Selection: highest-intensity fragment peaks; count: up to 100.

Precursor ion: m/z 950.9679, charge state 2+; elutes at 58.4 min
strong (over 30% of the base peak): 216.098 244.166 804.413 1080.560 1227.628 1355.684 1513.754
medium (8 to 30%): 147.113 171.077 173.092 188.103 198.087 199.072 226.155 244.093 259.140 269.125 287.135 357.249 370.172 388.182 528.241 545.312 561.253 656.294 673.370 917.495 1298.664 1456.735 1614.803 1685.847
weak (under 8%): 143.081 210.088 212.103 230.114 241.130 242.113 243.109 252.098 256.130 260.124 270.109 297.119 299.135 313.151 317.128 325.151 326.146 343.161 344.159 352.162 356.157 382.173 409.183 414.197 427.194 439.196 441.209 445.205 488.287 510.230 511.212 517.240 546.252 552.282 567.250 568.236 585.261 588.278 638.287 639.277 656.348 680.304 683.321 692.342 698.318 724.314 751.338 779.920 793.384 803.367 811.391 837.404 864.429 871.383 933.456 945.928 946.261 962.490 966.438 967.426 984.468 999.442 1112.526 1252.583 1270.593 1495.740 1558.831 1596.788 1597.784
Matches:
- NTATGTGAFYIMQGMLPK (prob. 99%)
Modifications: none
Formula: C84H133N21O25S2
Calculated mass: 1899.9223 Da
Mass error: -0.5 ppm
Share of listed intensity explained: 77%
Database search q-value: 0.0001
Protein: NADP-specific glutamate dehydrogenase (gdhA, P54386)
Position in protein: 185-202
Protein's organism: Synechocystis sp.
Residues whose order the peaks leave open: N1-T2
Explained peaks: y1 at 147.113 | internal-TA at 173.092 | a2 at 188.103 | b2-18 at 198.087 | b2-17 at 199.072 | internal-ATG-18 at 212.103 | b2 at 216.098 | y2-18 at 226.155 | internal-ATG at 230.114 | internal-TGT-18 at 242.113 | y2 at 244.166 | a3 at 259.140 | internal-TGT at 260.124 | b3-18 at 269.125 | b3-17 at 270.109 | b3 at 287.135 | internal-MQG at 317.128 | y3 at 357.249 | b4-18 at 370.172 | internal-AFY at 382.173 | b4 at 388.182 | b5-18 at 427.194 | internal-GAFY at 439.196 | b5 at 445.205 | y4 at 488.287 | b6-18 at 528.241 | y5 at 545.312 | b6 at 546.252 | b7-18 at 585.261 | b8-18 at 656.294 | y6-17 at 656.348 | y6 at 673.370 | b9-18 at 803.367 | y7 at 804.413 | y8 at 917.495 | b10-18 at 966.438 | y9 at 1080.560 | y10 at 1227.628 | y11 at 1298.664 | y12 at 1355.684 | y13 at 1456.735 | y14-18 at 1495.740 | y14 at 1513.754 | y15-18 at 1596.788 | y15-17 at 1597.784 | y15 at 1614.803 | y16 at 1685.847

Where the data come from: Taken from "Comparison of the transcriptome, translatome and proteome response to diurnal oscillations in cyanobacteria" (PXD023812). organism=Synechocystis sp. PCC 6803 substr. GT-I. Sample conditions: strain: PCC 6803 substrain GT-I; material: cells; medium: BG-11; setting: turbidostat photobioreactor, artificial day-night light regime, 7% CO2. Protease: trypsin. Mass spectrometer: Q Exactive HF. Fragmentation method: HCD.